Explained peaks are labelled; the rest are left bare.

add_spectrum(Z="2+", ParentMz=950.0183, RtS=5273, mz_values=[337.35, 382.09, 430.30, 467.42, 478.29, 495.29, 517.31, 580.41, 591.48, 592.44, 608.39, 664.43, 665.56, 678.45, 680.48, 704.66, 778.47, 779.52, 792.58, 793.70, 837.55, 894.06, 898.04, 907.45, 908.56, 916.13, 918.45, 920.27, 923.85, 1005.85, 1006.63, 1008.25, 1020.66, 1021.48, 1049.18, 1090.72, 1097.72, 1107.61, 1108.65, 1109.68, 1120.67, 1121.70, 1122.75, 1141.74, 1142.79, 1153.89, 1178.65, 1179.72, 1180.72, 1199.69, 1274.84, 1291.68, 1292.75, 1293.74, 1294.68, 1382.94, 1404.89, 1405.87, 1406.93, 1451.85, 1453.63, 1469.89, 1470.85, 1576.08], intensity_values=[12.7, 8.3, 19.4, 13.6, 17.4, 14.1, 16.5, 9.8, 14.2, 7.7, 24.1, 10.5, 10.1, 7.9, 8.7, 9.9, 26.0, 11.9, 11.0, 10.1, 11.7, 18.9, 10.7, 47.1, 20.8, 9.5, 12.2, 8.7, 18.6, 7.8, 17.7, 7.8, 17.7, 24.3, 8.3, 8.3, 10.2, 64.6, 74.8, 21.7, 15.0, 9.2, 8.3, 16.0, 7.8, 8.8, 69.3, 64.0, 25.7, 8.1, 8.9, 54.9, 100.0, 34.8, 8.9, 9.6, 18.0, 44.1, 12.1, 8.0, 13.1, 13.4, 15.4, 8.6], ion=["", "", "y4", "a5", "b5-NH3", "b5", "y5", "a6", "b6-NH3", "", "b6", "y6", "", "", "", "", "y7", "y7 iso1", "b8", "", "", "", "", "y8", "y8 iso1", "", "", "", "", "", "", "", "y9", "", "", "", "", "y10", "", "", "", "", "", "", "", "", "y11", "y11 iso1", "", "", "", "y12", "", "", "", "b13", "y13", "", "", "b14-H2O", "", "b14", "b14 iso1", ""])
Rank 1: LPNGLIIASLENFSPASR, probability 0.99
Modifications: none | Elemental formula: C85H139N23O26 | Theoretical neutral mass: 1898.0262 Da | Error: -2.2 ppm | Precursor neutral mass: 1898.022 Da | Residues the ladder does not order: L1-L5, P15-R18

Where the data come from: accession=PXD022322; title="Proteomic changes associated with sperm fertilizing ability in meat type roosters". The biological material was derived from Gallus gallus. The sample: material: spermatozoa. The proteins were cleaved with trypsin. The instrument was LTQ Orbitrap Velos. The fragment scans are low resolution (about ±0.5 m/z).